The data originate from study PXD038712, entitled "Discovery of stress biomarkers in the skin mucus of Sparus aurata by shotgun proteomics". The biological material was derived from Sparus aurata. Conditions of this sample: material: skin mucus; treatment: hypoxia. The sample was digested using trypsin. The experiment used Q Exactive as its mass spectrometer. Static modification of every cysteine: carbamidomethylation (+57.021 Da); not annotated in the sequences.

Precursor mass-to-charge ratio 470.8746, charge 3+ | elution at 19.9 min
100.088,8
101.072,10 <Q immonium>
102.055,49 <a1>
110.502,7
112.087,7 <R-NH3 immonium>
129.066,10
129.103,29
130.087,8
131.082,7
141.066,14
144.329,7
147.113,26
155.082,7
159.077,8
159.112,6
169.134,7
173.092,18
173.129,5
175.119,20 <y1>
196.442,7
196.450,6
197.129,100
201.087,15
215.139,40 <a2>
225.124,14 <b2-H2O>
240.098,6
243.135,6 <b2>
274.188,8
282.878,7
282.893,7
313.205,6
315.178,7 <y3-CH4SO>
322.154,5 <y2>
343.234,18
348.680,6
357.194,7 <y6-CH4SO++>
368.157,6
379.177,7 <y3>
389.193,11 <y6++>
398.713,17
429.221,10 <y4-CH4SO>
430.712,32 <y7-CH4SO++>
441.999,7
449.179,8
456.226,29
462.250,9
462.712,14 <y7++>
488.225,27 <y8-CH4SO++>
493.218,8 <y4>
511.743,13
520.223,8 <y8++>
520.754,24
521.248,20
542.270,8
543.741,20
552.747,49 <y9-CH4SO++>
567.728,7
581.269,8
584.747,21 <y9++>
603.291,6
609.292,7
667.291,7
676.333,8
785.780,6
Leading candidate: ELEDM[Oxidation]RQNGM[Oxidation]R
Probability correct: 99%
Calculated mass: 1409.6027 Da; Bond coverage: 8 of 10; Protein: E2 ubiquitin-conjugating enzyme (ube2l3a, A0A671TQB6); Protein's organism: Sparus aurata; Stretches of unproven order: E1-L2, R6-Q7